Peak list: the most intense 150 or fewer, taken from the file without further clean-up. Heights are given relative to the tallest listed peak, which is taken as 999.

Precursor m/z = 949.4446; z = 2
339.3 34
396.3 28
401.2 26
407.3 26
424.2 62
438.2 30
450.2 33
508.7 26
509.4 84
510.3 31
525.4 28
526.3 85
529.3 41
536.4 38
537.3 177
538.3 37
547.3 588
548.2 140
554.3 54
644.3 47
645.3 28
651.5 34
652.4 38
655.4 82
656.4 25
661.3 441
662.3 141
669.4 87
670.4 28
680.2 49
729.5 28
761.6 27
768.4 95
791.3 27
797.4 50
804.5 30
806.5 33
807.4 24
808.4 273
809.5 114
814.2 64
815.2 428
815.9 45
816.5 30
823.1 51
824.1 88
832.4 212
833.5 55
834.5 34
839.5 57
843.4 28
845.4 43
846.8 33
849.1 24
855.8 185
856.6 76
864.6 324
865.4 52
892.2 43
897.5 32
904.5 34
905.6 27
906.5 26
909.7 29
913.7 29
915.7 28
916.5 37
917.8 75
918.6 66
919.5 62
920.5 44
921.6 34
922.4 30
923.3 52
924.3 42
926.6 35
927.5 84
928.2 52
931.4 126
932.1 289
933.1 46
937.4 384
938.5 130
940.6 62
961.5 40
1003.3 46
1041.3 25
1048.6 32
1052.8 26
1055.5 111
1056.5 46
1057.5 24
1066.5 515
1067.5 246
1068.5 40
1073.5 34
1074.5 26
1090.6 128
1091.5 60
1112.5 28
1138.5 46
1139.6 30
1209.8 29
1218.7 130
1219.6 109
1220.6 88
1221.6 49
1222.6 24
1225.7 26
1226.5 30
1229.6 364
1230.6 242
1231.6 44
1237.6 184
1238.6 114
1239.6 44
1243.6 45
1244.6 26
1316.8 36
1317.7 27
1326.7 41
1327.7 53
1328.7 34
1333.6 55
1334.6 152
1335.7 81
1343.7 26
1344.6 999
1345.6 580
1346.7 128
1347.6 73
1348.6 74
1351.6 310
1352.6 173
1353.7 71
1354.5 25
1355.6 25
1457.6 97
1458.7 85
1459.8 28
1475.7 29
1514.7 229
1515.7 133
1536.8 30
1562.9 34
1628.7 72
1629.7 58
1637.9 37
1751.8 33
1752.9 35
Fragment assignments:
450.2,y4
547.3,y5
661.3,y6
808.4,y7
937.4,y8
1066.5,y9
1229.6,y10
1344.6,y11
1457.6,y12
1514.7,y13
1628.7,y14
815.2,y14(2+)
864.6,y15(2+)
554.3,b6
669.4,b7
832.4,b8
961.5,b9
1090.6,b10
1237.6,b11
1351.6,b12
1751.8,b16
644.3,y6-NH3
424.2,b5-NH3
536.4,b6-H2O
537.3,b6-NH3
652.4,b7-NH3
1073.5,b10-NH3
1333.6,b12-H2O
1334.6,b12-NH3
526.3,a6
538.3,b6-NH3 iso1
548.2,y5 iso1
662.3,y6 iso1
670.4,b7 iso1
809.5,y7 iso1
833.5,b8 iso1
938.5,y8 iso1
1067.5,y9 iso1
1074.5,b10-NH3 iso1
1091.5,b10 iso1
1230.6,y10 iso1
1238.6,b11 iso1
1335.7,b12-NH3 iso1
1345.6,y11 iso1
1352.6,b12 iso1
1458.7,y12 iso1
1515.7,y13 iso1
1629.7,y14 iso1
1752.9,b16 iso1
Rank 1: GIVNGIDYEEFNPSTDK (99%)
Mods: none; Chemical formula: C83H124N20O31; Precursor mass error: +0.3 ppm; Cleavages seen: 13 of 16; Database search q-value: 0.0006; Protein's organism: Butyrivibrio fibrisolvens; Observed mass: 1896.875 Da; Residues whose order the peaks leave open: G1-I2, S14-D16

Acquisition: Recorded for this sample: medium: YCFA medium. The peptides come from proteins digested with trypsin. The method of fragmentation was CID. The fragment scans are low resolution (about ±0.5 m/z).